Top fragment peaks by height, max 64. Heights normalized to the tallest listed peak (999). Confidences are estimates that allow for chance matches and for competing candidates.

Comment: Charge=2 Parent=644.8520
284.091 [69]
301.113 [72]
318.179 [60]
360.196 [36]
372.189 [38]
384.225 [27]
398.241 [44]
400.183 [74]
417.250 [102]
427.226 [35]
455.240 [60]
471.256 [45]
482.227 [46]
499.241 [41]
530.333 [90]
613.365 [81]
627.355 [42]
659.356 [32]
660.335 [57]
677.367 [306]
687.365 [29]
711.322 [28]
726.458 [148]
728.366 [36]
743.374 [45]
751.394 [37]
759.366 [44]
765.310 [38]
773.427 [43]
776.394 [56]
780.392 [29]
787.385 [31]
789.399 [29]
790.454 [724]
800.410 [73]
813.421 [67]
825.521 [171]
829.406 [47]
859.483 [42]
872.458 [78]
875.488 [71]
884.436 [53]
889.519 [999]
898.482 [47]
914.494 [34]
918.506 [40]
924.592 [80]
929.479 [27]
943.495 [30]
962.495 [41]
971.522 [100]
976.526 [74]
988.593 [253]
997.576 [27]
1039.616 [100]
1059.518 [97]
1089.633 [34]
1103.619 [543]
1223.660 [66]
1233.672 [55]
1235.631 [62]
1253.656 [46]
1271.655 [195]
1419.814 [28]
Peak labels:
y(3) 318.179
y(4) 417.250
y(5) 530.333
y(6) 677.367
y(7) 790.454
y(8) 889.519
y(9) 988.593
y(10) 1103.619
b(3) 301.113
b(4) 400.183
b(7) 759.366
b(8) 872.458
b(9) 971.522
y(6)-CH4SO 613.365
y(6)-NH3 660.335
y(7)-CH4SO 726.458
y(7)-NH3 773.427
y(8)-CH4SO 825.521
y(9)-CH4SO 924.592
y(10)-CH4SO 1039.616
b(3)-NH3 284.091
b(5)-NH3 482.227
a(4) 372.189
internal-VIM(ox) 360.196
internal-LVGN 384.225
Suggested sequence: GQDVVIM(ox)LVGNK (confidence 99%)
Mods: oxidation on M7; Calculated monoisotopic mass: 1287.6857 Da; Precursor mass error: +2.9 ppm; Intensity explained: 69%; Bond coverage: 8 of 11; Residues the ladder does not order: G1-Q2, G10-K12

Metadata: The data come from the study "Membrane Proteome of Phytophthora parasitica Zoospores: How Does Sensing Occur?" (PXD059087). Sample: Phytophthora nicotianae. Sample details: material: zoospore flagella membrane fraction; time: zoospore stage; medium: V8 liquid medium, then 2% water agar for 7 days, zoospores released in water; extract: membrane-enriched (Mem-PER), SDS-PAGE gel band in-gel tryptic digest. Protease: trypsin. Measurements were performed with timsTOF Pro as the instrument.